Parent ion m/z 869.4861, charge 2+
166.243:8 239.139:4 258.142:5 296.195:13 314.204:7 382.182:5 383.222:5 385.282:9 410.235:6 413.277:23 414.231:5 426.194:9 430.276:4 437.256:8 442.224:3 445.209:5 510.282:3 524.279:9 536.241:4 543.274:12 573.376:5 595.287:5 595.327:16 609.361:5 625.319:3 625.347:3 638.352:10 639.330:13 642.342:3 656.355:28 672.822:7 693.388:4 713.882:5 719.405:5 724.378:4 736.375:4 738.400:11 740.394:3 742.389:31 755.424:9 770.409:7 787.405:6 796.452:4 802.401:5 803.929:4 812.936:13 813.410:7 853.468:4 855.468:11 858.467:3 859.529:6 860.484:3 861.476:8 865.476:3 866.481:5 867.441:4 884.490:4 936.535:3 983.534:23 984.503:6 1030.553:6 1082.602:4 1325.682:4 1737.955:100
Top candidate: LSLVNEVQIFASYVR - 90%
Modifications: none; Elemental formula: C80H128N20O23; Calculated mass: 1736.9461 Da; Precursor mass error: +6.6 ppm; Backbone bonds with an ion: 10 of 14; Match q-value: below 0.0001; Taxon: Saccharomyces cerevisiae; Observed mass: 1736.958 Da
Labelled peaks: 296.195 (b3-H2O); 314.204 (b3); 385.282 (a4); 413.277 (b4); 414.231 (int SLVN); 437.256 (y3); 510.282 (b5-NH3); 524.279 (y4); 595.327 (y5); 638.352 (b6-H2O); 639.330 (b6-NH3); 656.355 (b6); 724.378 (y6-H2O); 738.400 (b7-NH3); 742.389 (y6); 755.424 (b7); 803.929 (y14-H2O(2+)); 812.936 (y14(2+)); 855.468 (y7); 860.484 (precursor-H2O(2+)); 865.476 (b8-H2O); 983.534 (y8); 1082.602 (y9); 1325.682 (y11); 1737.955 (precursor)

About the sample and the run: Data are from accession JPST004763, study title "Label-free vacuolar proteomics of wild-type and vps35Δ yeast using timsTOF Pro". Biological source: Saccharomyces cerevisiae. Experimental condition: strain: BY4741; material: isolated vacuoles; genotype: vps35 deletion; time: stationary phase. Digestion protease: trypsin. The experiment used timsTOF Pro as its mass spectrometer.